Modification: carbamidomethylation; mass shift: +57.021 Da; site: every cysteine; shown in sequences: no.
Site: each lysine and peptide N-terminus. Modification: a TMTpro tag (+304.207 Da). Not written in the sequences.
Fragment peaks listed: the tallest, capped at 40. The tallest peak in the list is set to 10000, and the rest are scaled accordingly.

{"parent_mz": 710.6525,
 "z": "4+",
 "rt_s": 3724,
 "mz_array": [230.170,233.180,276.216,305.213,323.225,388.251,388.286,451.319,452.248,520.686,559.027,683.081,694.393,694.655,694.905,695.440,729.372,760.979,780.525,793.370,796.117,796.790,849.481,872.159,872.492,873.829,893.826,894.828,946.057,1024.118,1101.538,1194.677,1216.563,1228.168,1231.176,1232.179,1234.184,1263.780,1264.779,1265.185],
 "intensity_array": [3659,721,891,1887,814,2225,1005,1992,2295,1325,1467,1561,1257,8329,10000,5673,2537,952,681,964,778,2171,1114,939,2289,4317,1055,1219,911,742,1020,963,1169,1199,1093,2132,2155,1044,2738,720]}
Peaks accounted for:
cleaved tag: 305.213
y1: 451.319
b1: 452.248
y5^3+: 520.686
y6^3+: 559.027
y10^3+: 683.081
precursor-64^4+: 694.655
precursor-64^4+ isotope: 694.905
y3: 695.440
b4-64: 729.372
y5^2+: 780.525
b4: 793.370
y13^3+: 796.790
y10^2+: 1024.118
b8-64: 1101.538
y13^2+: 1194.677
b9-64: 1216.563
First choice: M(ox)PEDGLSDDKKPFK
Posterior probability: 90%
Alternative assignments: none found
Molecular formula: C102[13C]28H211N21[15N]8O37S | Calculated monoisotopic mass: 2838.5944 Da | Mass error: -4.7 ppm | Intensity explained: 56% | Cleavages seen: 6 of 13 | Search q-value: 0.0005 | Protein: Caldesmon (CALD1, Q05682) | Measured neutral mass: 2838.581 Da

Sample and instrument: The sample comes from Homo sapiens. Digestion enzyme: trypsin. MS/MS on Orbitrap Exploris 480, fragmentation by HCD.